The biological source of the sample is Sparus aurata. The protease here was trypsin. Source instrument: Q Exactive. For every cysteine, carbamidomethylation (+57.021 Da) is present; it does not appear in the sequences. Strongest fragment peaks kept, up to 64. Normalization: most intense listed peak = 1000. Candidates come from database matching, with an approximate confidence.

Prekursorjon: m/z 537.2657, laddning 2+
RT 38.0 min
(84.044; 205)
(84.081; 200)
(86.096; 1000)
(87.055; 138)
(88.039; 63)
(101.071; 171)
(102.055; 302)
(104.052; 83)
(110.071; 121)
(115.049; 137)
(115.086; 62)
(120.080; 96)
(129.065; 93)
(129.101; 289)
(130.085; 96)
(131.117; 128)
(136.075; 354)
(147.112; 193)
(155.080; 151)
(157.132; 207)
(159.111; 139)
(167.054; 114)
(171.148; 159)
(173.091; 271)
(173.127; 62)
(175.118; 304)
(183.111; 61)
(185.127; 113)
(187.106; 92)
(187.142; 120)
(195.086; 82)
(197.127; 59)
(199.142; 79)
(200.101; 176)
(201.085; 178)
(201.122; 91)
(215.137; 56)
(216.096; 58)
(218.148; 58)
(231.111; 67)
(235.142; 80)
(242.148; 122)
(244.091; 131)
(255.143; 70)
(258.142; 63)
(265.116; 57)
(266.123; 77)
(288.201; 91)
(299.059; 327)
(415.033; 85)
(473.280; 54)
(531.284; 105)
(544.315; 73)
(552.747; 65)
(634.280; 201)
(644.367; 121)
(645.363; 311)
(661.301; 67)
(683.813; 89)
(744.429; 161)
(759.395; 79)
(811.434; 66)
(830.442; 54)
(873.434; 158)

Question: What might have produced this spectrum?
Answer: AENDLNELR, probability 0.99

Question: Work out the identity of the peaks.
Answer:
imm. L/I 86.096
y(1)+ 175.118
imm. E 102.055
a(2)+ 173.091
imm. E-H2O 84.044
b(2)+ 201.085
y(7)+ 873.434
imm. N 87.055
y(5)+ 644.367
y(4)+ 531.284
y(2)+ 288.201
y(6)+ 759.395
imm. D 88.039
Likely also present: GAAMVTAVAQR (2+), giving b(2)+ 129.065, b(3)+ 200.101, y(4)+ 473.280, y(5)+ 544.315, y(6)+ 645.363, y(7)+ 744.429